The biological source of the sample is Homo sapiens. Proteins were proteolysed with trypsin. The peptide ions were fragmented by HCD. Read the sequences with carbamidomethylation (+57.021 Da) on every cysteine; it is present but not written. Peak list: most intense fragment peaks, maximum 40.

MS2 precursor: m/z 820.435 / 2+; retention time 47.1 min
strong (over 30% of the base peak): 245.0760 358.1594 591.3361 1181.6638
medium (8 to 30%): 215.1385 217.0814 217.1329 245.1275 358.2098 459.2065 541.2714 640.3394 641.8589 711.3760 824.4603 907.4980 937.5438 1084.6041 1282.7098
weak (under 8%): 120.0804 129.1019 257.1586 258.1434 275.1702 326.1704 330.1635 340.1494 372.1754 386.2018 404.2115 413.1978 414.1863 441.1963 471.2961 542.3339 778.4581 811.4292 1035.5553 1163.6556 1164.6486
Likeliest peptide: DELTPFLLAVHEQK
Estimated confidence: high, 99%
PTMs: none | Elemental formula: C75H118N18O23 | Calculated mass: 1638.8617 Da | Backbone bonds with an ion: 11 of 13
Interpreted peaks: immonium F at 120.0804, y1-H2O at 129.1019, internal LT at 215.1385, a2 at 217.0814, internal PF-CO at 217.1329, b2 at 245.0760, internal PF at 245.1275, y2-H2O at 257.1586, y2-NH3 at 258.1434, y2 at 275.1702, a3 at 330.1635, b3-H2O at 340.1494, b3 at 358.1594, internal PFL at 358.2098, y3-H2O at 386.2018, y3 at 404.2115, b4-H2O at 441.1963, b4 at 459.2065, internal PFLL at 471.2961, y4 at 541.2714, internal PFLLA at 542.3339, y10++ at 591.3361, y5 at 640.3394, y11++ at 641.8589, y6 at 711.3760, p-H2O++ at 811.4292, y7 at 824.4603, y8 at 937.5438, y9 at 1084.6041, y10-H2O at 1163.6556, y10 at 1181.6638, y11 at 1282.7098